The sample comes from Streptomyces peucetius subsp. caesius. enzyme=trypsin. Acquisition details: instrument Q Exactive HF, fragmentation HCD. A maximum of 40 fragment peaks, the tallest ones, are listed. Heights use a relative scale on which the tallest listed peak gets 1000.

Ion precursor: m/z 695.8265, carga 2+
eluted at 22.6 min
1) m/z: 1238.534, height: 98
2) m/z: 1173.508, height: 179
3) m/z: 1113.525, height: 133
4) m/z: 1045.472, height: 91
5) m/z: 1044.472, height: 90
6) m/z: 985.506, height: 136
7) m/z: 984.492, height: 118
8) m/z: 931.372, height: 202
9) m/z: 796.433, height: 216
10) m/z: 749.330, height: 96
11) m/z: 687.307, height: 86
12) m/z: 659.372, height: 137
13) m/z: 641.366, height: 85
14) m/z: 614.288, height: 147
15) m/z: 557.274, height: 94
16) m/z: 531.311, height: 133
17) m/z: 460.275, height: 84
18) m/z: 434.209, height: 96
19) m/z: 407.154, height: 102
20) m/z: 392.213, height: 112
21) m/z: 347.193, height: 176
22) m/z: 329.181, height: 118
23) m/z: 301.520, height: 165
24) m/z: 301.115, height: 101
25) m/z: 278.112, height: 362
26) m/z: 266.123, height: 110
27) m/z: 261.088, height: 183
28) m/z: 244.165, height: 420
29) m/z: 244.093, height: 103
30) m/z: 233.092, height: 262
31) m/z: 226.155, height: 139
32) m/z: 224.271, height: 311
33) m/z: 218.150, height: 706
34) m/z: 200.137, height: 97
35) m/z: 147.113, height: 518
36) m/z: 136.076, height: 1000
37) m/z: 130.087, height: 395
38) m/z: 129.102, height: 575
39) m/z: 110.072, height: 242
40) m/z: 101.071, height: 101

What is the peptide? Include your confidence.
YNEGMHQAIEAK
Reliability: 99%
Close rivals: none

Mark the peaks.
y1 147.113, y2 218.150, y3 347.193, y4 460.275, y5 531.311, y6 659.372, y7 796.433, y9 984.492, y10 1113.525, y10++ 557.274, y11++ 614.288, b2 278.112, b3 407.154, b8 931.372, b9 1044.472, b10 1173.508, y1-H2O 129.102, y1-NH3 130.087, y3-H2O 329.181, y6-H2O 641.366, b2-NH3 261.088, p-NH3++ 687.307, int NE 244.093, int HQ 266.123, int NEG 301.115, immonium Q 101.071, immonium H 110.072, immonium Y 136.076, b9 13C 1045.472

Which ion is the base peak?
m/z: 136.076 | Ion: immonium Y | Description: the immonium ion of tyrosine

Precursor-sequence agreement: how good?
Error +2.7 ppm vs. calculated m/z 695.8246.

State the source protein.
Protein translocase subunit SecA (secA, A0ABY6I8V9), residues 341 to 352.

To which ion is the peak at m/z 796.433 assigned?
m/z 796.433 is identified as y7, representing the last 7 residues (HQAIEAK), charge 1+.